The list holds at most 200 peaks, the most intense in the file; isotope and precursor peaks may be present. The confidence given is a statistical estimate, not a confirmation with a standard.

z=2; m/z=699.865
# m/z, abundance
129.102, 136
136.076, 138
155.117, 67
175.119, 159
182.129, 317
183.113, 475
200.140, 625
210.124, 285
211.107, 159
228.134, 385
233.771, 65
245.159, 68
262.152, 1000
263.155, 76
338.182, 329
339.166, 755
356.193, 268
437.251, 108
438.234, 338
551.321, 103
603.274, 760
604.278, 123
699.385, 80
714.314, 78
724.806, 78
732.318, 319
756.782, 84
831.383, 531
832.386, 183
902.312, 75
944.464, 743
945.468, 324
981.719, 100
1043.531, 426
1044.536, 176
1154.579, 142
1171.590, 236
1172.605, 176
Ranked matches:
  QVQVIVEPEDSR, 99%
Modifications: none; Calculated mass: 1397.7151 Da; Cleavages seen: 8 of 11; Observed mass: 1397.715 Da
Peak annotations: 175.12 y1, 200.14 a2, 210.12 b2-18, 211.11 b2-17, 228.13 b2, 262.15 y2, 263.16 y2 iso1, 338.18 b3-18, 339.17 b3-17, 356.19 b3, 437.25 b4-18, 438.23 b4-17, 551.32 b5-17, 603.27 y5, 604.28 y5 iso1, 714.31 y6-18, 732.32 y6, 831.38 y7, 832.39 y7 iso1, 944.46 y8, 945.47 y8 iso1, 1043.53 y9, 1044.54 y9 iso1, 1154.58 y10-17, 1171.59 y10

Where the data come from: The enzyme used for digestion was trypsin.